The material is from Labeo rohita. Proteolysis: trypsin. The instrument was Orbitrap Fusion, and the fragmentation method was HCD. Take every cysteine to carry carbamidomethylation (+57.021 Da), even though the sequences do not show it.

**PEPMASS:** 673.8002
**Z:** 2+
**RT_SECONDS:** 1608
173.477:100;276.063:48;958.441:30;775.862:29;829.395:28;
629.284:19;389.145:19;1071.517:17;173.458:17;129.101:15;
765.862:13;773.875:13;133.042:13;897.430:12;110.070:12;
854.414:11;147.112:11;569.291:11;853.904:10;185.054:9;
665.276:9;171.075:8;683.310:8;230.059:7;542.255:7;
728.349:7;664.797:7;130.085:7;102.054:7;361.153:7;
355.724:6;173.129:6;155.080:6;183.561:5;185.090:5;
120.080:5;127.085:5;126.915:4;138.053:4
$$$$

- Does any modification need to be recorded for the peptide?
  None to report.

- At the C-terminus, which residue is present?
  Residue: lysine (K).

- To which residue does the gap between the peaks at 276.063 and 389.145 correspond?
  Between the peaks lies a gap of 113.082, matching leucine or isoleucine (L/I), for which the residue mass is 113.084.

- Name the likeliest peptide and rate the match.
  1. CDIETVSHEEK, probability 99%

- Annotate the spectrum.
  imm. E 102.054, imm. H 110.070, y1-H2O 129.101, y1-NH3 130.085, a1 133.042, y1 147.112, b2 276.063, a3 361.153, b3 389.145, y4 542.255, y5 629.284, parent-NH3++ 665.276, y6 728.349, y7 829.395, y8 958.441, y9 1071.517

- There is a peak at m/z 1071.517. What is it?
  The signal at m/z 1071.517 is annotated y9: the last 9 residues (IETVSHEEK), charge 1+.

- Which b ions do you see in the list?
  b2 and b3.

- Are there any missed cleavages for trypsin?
  Missed cleavages: none.

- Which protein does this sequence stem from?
  Methionine--tRNA ligase, cytoplasmic (ROHU_018381, A0A498NF02), residues 26 to 36.